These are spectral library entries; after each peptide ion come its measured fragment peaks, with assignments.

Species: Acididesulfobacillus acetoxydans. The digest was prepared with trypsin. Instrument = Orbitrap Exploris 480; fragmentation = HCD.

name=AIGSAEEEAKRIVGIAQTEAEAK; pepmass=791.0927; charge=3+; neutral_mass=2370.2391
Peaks
'1094.573': 100
'1094.082': 68 y21++
'157.134': 67 a2
'729.717': 27 y21+++
'185.130': 19 b2
'986.522': 16 y18++
'1022.045': 16 y19++
'902.465': 15
'767.746': 14 y22+++ iso1
'1130.563': 13
'922.003': 12 y17++
'1046.013': 12
'1085.570': 11 y21-NH3++
'732.357': 11
'1066.057': 11
'129.103': 11 y1-H2O
'218.152': 10 y2
'1065.572': 9 y20++
'847.416': 9 y8
'785.419': 9 precursor-NH3+++
'1017.522': 9 y10
'974.501': 8
'1086.058': 8
'973.504': 8
'1130.065': 8
'985.506': 7
'767.417': 7 y22+++
'1085.070': 7 y21-H2O++
'136.076': 6
'857.984': 6 y16++ iso1
'1116.065': 6
'242.152': 6 b3
'1078.064': 6 b21++ iso1
'147.114': 6 y1
'913.488': 6 y17-NH3++
'643.340': 5
'1285.637': 5
'418.233': 5 y4
'857.482': 5 y16++
'912.489': 5
'977.519': 5 b19++
'329.183': 5 b4
'648.324': 5 y6
'792.963': 5 y15++
'863.394': 5
'785.094': 5 precursor-H2O+++
'1284.634': 5
'710.712': 5 y20+++
'814.422': 5
'643.038': 5
'757.443': 5 y14++
'833.446': 4
'813.424': 4
'121.623': 4
'858.474': 4
'699.345': 4
'488.746': 4
'628.340': 4 b12++
'110.072': 4
'914.474': 4
'1077.570': 4 b21++
'1041.535': 4
'643.699': 4
'976.469': 4
Probability correct: 0.99

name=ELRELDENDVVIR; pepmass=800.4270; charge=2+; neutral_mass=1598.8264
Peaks
'791.421': 100 precursor-H2O++
'735.902': 92 y12++
'1086.557': 61
'486.343': 60 y4
'844.455': 52 y7
'756.396': 50 b6
'1114.499': 46 b9
'175.120': 45 y1
'199.182': 34
'782.419': 20
'129.103': 20
'1201.604': 15 y10
'1425.721': 14 b12
'699.342': 14
'1077.550': 13
'557.264': 13
'399.233': 13 b3
'885.433': 13 b7
'1086.058': 12
'1312.633': 12 b11
'936.003': 12
'1426.691': 11
'782.909': 11
'892.491': 10
'1000.525': 9
'1072.562': 9 y9
'244.166': 9
'271.177': 9 y2-NH3
'670.847': 9 y11-NH3++
'715.420': 9 y6
'987.467': 9
'345.215': 8
'136.076': 8
'891.997': 8
'1097.480': 8 b9-NH3
'1071.531': 8
'147.113': 8
'556.261': 7
'1213.577': 7 b10
'959.480': 7 y8
'1143.107': 7
'364.200': 7
'539.250': 7
'698.852': 7
'672.421': 6
'227.177': 6
'155.083': 6
'569.697': 6
'193.898': 5
'110.499': 5
'246.845': 5
Probability correct: 0.99

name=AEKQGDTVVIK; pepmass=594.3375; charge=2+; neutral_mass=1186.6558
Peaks
'913.493': 100
'457.249': 84 b4
'585.809': 51
'586.302': 41
'129.103': 29 y1-H2O
'248.141': 26
'816.437': 22
'729.396': 15
'494.296': 14 y9++
'231.115': 14
'258.126': 12
'230.131': 11
'585.321': 11 precursor-H2O++
'859.487': 10 y8
'731.431': 8 y7
'147.114': 8 y1
'209.105': 8
'175.121': 7
'276.136': 7
'530.784': 7
'672.385': 6
'260.197': 6 y2
'528.331': 6
'879.396': 6
'448.248': 4
'842.470': 4 y8-NH3
'130.087': 4 y1-NH3
'814.409': 4
'101.502': 4
'110.072': 4
'928.483': 4 b9
'577.305': 4
'559.386': 4 y5
'588.582': 4
'739.372': 3
'576.291': 3
'408.725': 3
'308.173': 3
'185.095': 3
'506.299': 3
'297.165': 3
'149.512': 3
'286.934': 3
'186.093': 3
'116.093': 2
Probability correct: 0.99